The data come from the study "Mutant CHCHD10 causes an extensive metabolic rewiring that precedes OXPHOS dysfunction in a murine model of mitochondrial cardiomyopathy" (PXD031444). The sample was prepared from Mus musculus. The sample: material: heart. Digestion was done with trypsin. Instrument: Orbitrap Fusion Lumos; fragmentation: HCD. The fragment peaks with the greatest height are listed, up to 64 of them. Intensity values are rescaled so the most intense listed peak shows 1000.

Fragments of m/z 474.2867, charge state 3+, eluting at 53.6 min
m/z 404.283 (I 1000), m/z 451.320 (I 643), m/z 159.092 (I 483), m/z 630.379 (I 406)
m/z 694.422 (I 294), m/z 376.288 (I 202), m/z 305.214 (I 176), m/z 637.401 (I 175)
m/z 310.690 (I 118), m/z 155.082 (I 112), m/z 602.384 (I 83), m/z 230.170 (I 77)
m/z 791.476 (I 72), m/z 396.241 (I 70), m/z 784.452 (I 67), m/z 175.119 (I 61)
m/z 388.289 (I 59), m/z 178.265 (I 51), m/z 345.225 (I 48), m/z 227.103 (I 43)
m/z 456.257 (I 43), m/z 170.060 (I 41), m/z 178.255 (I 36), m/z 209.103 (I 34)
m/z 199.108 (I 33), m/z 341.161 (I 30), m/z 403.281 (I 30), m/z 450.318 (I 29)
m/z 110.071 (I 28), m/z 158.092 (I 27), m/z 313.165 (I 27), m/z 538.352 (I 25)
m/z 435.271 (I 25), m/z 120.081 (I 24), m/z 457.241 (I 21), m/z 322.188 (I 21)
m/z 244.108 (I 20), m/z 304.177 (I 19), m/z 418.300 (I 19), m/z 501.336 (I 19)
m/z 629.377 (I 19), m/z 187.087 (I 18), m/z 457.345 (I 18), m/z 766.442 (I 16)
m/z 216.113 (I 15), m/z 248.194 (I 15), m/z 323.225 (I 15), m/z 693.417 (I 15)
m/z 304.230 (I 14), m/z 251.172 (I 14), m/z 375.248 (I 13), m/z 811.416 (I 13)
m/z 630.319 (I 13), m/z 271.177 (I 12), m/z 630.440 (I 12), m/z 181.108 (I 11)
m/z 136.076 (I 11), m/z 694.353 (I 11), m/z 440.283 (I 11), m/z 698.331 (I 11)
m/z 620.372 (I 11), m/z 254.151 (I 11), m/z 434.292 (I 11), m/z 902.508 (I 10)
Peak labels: 451.320 = y1, 637.401 = y2, 694.422 = y3, 791.476 = y4, 396.241 = y4 2+, 404.283 = b1, 501.336 = b2, 630.379 = b3, 784.452 = b5, 434.292 = y1-NH3, 620.372 = y2-NH3, 310.690 = y2-NH3 2+, 902.508 = y5-H2O, 766.442 = b5-H2O, 376.288 = a1, 602.384 = a3, 155.082 = internal-PG, 199.108 = internal-PE-CO, 216.113 = internal-GW-CO, 227.103 = internal-PE, 244.108 = internal-GW, 341.161 = internal-PGW, 159.092 = imm. W, 305.214 = whole tag
First choice: (tmtpro)-VPEPGWK(tmtpro)
Probability: 99%
Not ruled out: nothing close
Mods: a TMTpro tag on the N-terminus and a TMTpro tag on K7 | Calculated monoisotopic mass: 1419.8371 Da | Precursor error: +0.8 ppm | Intensity explained: 80% | Cleavages seen: 6 of 6 | Protein's organism: Mus musculus | Order not shown by the fragments: none